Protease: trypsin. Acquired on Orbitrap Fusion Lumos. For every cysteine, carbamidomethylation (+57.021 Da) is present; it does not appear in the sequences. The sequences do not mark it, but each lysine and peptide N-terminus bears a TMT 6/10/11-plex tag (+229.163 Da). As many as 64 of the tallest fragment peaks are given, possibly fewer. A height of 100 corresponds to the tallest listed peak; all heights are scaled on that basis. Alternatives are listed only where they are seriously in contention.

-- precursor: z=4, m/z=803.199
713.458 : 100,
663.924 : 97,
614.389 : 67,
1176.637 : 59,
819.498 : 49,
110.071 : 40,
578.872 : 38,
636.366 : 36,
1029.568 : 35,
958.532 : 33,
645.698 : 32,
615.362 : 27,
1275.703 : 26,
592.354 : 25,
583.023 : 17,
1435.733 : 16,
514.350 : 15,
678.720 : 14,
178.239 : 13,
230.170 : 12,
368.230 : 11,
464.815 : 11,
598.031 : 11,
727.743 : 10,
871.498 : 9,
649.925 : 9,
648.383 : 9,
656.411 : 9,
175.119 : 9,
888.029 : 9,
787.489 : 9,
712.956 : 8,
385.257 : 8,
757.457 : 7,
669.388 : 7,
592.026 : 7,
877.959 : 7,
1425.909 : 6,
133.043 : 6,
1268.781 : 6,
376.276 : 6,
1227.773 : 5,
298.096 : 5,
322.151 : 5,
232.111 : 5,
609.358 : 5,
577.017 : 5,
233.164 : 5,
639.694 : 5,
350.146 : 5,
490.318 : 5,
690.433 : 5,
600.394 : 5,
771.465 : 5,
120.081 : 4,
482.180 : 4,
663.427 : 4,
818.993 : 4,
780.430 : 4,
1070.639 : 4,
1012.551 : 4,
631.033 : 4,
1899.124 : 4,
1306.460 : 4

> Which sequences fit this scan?
- VLKEVEAVVPDHCVFASNTSALPIR (confidence 0.99)

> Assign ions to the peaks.
713.458: b9++ | 663.924: b8++ | 614.389: b7++ | 1176.637: y11 | 819.498: b11++ | 110.071: imm H | 578.872: b6++ | 1029.568: y10 | 958.532: y9 | 645.698: b13+++ | 1275.703: y12 | 592.354: b12+++ | 1435.733: y13 | 514.350: b5++ | 678.720: b14+++ | 230.170: cleaved tag | 368.230: y3-NH3 | 464.815: b4++ | 727.743: b15+++ | 871.498: y8 | 656.411: y6 | 175.119: y1 | 888.029: b12++ | 385.257: y3 | 757.457: y7 | 1425.909: b9 | 133.043: imm C(cam) | 1227.773: b7 | 298.096: int HC | 350.146: int PDH | 600.394: int LKE | 120.081: imm F | 780.430: b17+++ | 1012.551: b24+++

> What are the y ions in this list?
y1, y3, y6, y7, y8, y9, y10, y11, y12 and y13.

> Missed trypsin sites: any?
Yes, 1: after K3.